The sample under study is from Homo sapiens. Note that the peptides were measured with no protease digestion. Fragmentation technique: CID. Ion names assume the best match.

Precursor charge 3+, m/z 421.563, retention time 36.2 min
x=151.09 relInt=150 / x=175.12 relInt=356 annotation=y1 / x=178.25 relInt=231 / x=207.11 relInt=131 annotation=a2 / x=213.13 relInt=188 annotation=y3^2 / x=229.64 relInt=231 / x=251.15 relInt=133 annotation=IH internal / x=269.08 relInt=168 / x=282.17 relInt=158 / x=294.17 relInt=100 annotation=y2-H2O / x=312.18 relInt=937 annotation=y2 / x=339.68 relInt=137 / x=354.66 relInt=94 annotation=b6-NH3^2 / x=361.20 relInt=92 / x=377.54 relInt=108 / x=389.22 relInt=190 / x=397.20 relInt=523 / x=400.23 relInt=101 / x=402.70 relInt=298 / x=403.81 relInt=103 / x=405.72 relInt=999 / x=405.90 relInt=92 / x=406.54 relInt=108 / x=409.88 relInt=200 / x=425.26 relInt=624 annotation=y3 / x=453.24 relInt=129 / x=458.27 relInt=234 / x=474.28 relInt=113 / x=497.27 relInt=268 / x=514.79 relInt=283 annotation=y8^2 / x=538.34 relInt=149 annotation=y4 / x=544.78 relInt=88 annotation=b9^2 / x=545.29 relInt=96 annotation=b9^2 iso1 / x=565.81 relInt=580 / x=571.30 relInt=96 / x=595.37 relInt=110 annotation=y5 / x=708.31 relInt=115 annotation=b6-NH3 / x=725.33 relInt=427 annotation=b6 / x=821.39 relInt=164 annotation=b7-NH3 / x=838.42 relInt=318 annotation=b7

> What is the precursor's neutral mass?
The m/z less the proton mass (1.00728), all multiplied by 3, is 1261.667 Da.

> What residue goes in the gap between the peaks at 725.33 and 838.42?
The match is leucine or isoleucine (L/I): gap 113.09, residue mass 113.08.

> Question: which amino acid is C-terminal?
Arginine, written R.

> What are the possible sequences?
SFRYNGLIHR
Est. probability: 99%

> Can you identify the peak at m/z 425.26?
The annotation at m/z 425.26 is y3, which stands for the last 3 residues (IHR), charge 1+.

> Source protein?
Large ribosomal subunit protein eL28 (RPL28, P46779), residues 37 to 46.

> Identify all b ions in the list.
b6, b7 and b9.